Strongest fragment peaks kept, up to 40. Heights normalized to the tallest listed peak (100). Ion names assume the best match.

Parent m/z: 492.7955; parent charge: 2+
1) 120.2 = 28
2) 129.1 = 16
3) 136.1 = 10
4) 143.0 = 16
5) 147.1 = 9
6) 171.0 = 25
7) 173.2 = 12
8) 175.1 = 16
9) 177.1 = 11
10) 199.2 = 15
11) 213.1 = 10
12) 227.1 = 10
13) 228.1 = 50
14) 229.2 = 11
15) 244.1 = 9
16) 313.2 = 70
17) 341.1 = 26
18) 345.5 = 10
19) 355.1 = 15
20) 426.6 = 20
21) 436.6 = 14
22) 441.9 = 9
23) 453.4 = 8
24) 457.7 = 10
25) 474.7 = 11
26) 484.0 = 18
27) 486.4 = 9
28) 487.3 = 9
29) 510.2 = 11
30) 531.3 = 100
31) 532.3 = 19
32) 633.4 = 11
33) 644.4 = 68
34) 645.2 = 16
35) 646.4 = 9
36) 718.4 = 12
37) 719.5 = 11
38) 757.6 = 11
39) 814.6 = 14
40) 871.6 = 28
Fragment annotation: y1 (175.1); y3 (345.5); y5 (531.3); y6 (644.4); y7 (757.6); y8 (814.6); y9 (871.6); y9²⁺ (436.6); b2 (171.0); b3 (228.1); b4 (341.1); a2 (143.0); a4 (313.2); p-H2O²⁺ (484.0); y5 iso1 (532.3); y6 iso1 (645.2)
Proposed sequence: LGGLIGEVAR (prob. 0.99)
Modified residues: none
Share of listed intensity explained: 64%
Bond coverage: 7 of 9
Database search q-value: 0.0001
Measured neutral mass: 983.576 Da
Residues the ladder does not order: G6-E7, V8-A9

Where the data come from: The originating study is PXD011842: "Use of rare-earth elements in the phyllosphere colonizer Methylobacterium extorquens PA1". The sample is from Methylorubrum extorquens PA1. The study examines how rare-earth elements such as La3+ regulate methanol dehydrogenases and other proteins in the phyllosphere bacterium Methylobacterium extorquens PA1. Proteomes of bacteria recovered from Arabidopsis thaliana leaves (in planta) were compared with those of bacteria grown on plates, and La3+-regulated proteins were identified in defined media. Sample conditions: strain: PA1; material: bacterial cells; setting: in planta (Arabidopsis thaliana phyllosphere). The proteins had been digested by trypsin. Spectra were recorded on Orbitrap Fusion using HCD fragmentation. Fragment masses are of low resolution, good to about 0.5 m/z.